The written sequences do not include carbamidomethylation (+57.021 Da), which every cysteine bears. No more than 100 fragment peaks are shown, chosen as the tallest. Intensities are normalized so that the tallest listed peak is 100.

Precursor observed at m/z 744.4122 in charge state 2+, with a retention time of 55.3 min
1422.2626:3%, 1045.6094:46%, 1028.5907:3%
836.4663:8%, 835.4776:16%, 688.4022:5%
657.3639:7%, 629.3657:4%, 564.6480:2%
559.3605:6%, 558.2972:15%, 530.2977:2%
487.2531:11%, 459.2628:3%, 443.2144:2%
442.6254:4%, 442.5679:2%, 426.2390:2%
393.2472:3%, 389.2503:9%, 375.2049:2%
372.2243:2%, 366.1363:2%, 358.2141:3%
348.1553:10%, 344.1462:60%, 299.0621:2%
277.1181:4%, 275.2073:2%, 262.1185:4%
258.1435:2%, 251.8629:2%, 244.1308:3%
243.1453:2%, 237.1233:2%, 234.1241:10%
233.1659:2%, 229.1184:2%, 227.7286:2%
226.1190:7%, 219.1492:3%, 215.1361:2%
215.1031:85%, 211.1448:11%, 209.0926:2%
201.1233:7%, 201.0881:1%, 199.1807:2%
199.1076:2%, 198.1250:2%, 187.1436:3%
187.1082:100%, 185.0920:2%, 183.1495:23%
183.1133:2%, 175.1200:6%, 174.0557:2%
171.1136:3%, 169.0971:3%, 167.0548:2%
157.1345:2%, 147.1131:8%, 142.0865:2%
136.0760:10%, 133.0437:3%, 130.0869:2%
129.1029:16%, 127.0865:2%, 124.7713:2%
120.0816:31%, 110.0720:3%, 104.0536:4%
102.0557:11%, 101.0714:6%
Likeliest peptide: DVEVPIFEAVNKK
Chance of being right: 99%
Modified residues: none | Molecular formula: C68H110N16O21 | Matched intensity: 79% | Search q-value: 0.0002 | Protein match: D-lactate dehydrogenase (HMPREF9195_01426, A0AA87NM46) | Location: 10-22 | Order not shown by the fragments: D1-V2, P5-I6, A9-V10
Peak assignments: a2+ at 187.11 | b2+ at 215.10 | b3+ at 344.15 | y9+ at 1045.61 | immonium F at 120.08 | int(PI-CO) at 183.15 | y1-H2O+ at 129.10 | y7+ at 835.48 | int(PIFEA) at 558.30 | int(PIFE) at 487.25 | int(PI) at 211.14 | immonium E at 102.06 | int(FEA) at 348.16 | y3+ at 389.25 | y1+ at 147.11 | int(VE-CO) at 201.12 | int(PIFEAV) at 657.36 | y5+ at 559.36 | y6+ at 688.40 | int(FE) at 277.12 | int(AV) at 171.11 | int(PIF) at 358.21 | y9-NH3+ at 1028.59 | y1-NH3+ at 130.09 | int(NK) at 243.15 | y3-NH3+ at 372.22 | int(VE) at 229.12 | y2+ at 275.21 | b4+ at 443.21 | int(EA) at 201.09

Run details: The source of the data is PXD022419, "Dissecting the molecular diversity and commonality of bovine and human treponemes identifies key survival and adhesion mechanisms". The sample: organism: Treponema sp. T19; material: cell pellet. Digestion enzyme: trypsin. The peptides were measured on Q Exactive.